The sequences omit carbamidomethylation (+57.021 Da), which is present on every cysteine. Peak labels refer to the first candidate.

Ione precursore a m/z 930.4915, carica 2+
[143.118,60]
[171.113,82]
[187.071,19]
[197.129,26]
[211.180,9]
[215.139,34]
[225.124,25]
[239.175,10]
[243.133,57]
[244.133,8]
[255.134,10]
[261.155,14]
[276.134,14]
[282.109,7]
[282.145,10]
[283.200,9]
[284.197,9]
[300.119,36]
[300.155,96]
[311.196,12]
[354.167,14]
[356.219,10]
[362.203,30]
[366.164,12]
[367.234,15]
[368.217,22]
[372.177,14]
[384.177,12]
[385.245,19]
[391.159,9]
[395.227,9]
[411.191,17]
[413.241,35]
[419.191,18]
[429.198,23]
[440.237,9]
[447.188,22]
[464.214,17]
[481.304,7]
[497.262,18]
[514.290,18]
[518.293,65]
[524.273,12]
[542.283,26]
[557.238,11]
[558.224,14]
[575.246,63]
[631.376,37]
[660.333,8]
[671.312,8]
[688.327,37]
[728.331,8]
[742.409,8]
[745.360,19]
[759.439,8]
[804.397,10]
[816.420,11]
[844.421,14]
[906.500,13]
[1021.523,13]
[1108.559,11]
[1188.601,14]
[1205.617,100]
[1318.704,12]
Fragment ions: y11+ 1205.617, b3+ 300.155, b2+ 171.113, y5+ 518.293, int PSDFQ 575.246, a2+ 143.118, int LE 243.133, int PSDFQI 688.327, y6+ 631.376, int PSD 300.119, b4+ 413.241, int LE-CO 215.139, y3+ 362.203, b5+ 542.283, int LE-H2O 225.124, int PSDF 447.188, a4+ 385.245, a5+ 514.290, int ELE-H2O 354.167, int ELE 372.177, y11-NH3+ 1188.601, y2+ 261.155, int FQ 276.134, y9+ 1021.523, y8+ 906.500, y12+ 1318.704, b5-H2O+ 524.273, y10+ 1108.559, b3-H2O+ 282.145, int LEL 356.219, b4-H2O+ 395.227, int DFQ 391.159, y2-NH3+ 244.133, y7+ 759.439, y7-NH3+ 742.409, int PSD-H2O 282.109
Candidate: GLELEIPSDFQIGVTNK, probability 0.99
Mods: none; Formula: C83H134N20O28; Theoretical neutral mass: 1858.9676 Da; Precursor mass error: +0.4 ppm; Intensity explained: 74%; Backbone bonds with an ion: 13 of 16; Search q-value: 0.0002; Precursor neutral mass: 1858.968 Da; Order not fixed by the main ion series: G1-L2, G13-V14, N16-K17

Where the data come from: Organism of origin: Madurella mycetomatis. Recorded for this sample: strain: MM55; material: mycelia; treatment: iron limitation; time: 7 days; medium: iron-deplete yeast nitrogen base with glucose and glutamine, pH 6.5; extract: SDS lysate, FASP tryptic digest. The digestion used trypsin. Mass spectrometer Q Exactive, fragmentation HCD.